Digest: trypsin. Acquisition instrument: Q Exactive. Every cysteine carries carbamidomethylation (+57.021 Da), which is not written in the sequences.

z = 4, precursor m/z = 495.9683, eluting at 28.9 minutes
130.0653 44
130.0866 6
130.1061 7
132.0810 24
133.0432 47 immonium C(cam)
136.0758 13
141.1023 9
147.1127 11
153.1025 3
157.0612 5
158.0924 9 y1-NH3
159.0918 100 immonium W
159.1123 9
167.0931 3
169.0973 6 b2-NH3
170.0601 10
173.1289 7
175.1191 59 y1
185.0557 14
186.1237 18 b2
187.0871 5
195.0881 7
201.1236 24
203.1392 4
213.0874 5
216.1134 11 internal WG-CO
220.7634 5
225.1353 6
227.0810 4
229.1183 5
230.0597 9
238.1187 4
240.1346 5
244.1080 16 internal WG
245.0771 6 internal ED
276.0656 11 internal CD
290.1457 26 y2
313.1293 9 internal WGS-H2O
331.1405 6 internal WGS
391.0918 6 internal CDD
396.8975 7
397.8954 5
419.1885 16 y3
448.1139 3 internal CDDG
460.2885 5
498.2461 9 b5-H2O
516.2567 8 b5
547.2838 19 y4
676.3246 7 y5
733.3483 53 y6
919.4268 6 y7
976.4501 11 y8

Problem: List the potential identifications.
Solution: GKWGSVCDDGWGEKEDR (0.99)

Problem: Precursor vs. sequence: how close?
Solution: With a calculated m/z of 495.9681, the error comes to +0.5 ppm.

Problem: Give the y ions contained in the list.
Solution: y1, y2, y3, y4, y5, y6, y7 and y8.